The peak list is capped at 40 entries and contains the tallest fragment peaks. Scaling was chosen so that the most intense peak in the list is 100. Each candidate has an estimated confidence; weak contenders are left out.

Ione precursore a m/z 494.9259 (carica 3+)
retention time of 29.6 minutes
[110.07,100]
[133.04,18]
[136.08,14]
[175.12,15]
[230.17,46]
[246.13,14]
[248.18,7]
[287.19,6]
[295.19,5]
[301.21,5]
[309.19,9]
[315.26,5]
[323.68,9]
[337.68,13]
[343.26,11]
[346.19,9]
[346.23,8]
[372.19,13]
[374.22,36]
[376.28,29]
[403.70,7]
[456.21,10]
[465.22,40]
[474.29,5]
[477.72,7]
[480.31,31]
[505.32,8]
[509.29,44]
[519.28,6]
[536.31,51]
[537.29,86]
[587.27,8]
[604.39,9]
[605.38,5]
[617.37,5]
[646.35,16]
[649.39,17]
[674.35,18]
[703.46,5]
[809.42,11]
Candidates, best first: {"[TMT6plex]-GSYHC[Carbamidomethyl]IC[Carbamidomethyl]K[TMT6plex]": "99%"}
Elemental formula: C58[13C]8H105N15[15N]2O17S2 | Matched intensity: 68% | Bonds covered: 7 of 7 | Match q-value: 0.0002 | Protein: Fibrillin-1 (FBN1, P35555) | Location: 2423-2430 | Neutral mass: 1481.756 Da | Order taken from the database: none
Labelled peaks:
y1 376.28
y2 536.31
y3 649.39
y4 809.42
b1 287.19
b2 374.22
b3 537.29
b4 674.35
b4 2+ 337.68
b3-H2O 519.28
a2 346.23
a3 509.29
a4 646.35
H immonium 110.07
C(cam) immonium 133.04
Y immonium 136.08
cleaved tag 230.17

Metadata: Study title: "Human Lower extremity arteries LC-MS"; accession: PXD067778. The sample comes from Homo sapiens. The sample: material: lower extremity artery. Cleaved with trypsin. Spectra were acquired by HCD fragmentation; the instrument was TripleTOF 5600.